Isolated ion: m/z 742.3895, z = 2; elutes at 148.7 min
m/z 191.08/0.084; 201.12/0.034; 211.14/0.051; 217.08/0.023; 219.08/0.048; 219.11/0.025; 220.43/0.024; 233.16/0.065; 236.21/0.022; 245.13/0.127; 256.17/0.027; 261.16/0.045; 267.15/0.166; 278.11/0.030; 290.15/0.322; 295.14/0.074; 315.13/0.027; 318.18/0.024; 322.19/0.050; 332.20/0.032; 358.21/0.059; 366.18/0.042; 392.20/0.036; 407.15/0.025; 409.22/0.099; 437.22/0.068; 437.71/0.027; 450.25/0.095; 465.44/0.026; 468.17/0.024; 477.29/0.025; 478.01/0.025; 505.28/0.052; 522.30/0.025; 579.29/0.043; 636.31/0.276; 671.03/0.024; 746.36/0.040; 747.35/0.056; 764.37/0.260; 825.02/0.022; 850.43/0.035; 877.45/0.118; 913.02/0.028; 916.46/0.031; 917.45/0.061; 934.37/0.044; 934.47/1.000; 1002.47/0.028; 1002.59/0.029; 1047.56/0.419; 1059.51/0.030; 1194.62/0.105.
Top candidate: AAFFLGLQGEQFR [0.99]
Calculated mass: 1482.7619 Da | Precursor mass error: +1.7 ppm | Share of listed intensity explained: 77% | Bonds covered: 9 of 12 | Taxon: Chlorobaculum tepidum | Measured neutral mass: 1482.764 Da | Stretches of unproven order: A1-F3, F12-R13
Matched peaks:
y2 +FR	322.19
y3 +Q	450.25
y4 +E	579.29
y5 +G	636.31
y6 +Q	764.37
y7 +L	877.45
y8 +G	934.47
y9 +L	1047.56
y10 +F	1194.62
b3 +AAF	290.15
b4 +F	437.22
y6-H2O	746.36
y6-NH3	747.35
y8-H2O	916.46
y8-NH3	917.45
a4	409.22
internal-AF	219.11
internal-FL-CO	233.16
internal-FL	261.16
internal-FF-CO	267.15
internal-FF	295.14
internal-QGE	315.13
internal-FLG	318.18
internal-AFF	366.18

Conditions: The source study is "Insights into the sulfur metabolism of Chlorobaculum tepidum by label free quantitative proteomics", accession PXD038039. Sampled organism(s): Chlorobaculum tepidum TLS. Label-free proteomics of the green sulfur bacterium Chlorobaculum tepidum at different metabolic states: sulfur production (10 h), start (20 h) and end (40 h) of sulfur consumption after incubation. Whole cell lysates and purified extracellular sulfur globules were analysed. Digestion: trypsin. Ions fragmented via HCD.